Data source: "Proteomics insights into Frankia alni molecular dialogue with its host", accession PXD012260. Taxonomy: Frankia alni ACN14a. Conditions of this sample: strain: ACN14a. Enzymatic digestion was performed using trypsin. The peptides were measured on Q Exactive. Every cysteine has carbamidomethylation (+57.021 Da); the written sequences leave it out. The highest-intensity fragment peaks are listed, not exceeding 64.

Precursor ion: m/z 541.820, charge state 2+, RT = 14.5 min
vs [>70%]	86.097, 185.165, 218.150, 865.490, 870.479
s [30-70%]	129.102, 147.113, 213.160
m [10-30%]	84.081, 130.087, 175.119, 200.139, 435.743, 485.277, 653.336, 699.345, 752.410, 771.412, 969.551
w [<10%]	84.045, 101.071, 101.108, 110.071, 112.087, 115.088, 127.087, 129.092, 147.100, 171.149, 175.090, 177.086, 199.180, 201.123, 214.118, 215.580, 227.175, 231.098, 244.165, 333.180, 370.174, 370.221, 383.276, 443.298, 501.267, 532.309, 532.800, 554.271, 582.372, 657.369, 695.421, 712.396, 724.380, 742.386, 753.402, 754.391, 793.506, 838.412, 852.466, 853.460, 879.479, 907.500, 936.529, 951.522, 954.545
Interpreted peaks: y(1) +K = 147.113, y(2) +A = 218.150, y(3) +D = 333.180, y(5) +PA = 501.267, y(6) +R = 657.369, y(7) +N = 771.412, y(8) +V = 870.479, y(8)++ = 435.743, y(9) +V = 969.551, y(9)++ = 485.277, b(2) +IV = 213.160, b(5) +VNR = 582.372, b(8) +PAD = 865.490, b(9) +A = 936.529, y(1)-H2O = 129.102, y(1)-NH3 = 130.087, y(2)-H2O = 200.139, y(2)-NH3 = 201.123, y(7)-H2O = 753.402, y(7)-NH3 = 754.391, y(8)-H2O = 852.466, y(8)-NH3 = 853.460, a(2) = 185.165, internal VN = 214.118, internal VNR = 370.221, Imm-K-NH3 = 84.081, Imm-L/I = 86.097, Imm-K = 101.108, Imm-R-NH3 = 112.087
Ranked matches:
* IVVNRPADAK, probability 0.99
Modified residues: none
Formula: C47H83N15O14
Share of listed intensity explained: 82%
Bonds covered: 8 of 9
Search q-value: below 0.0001
Protein: Alpha/beta hydrolase domain-containing protein (FRAAL0319, Q0RTV3)
Residues: 118-127
Protein's organism: Frankia alni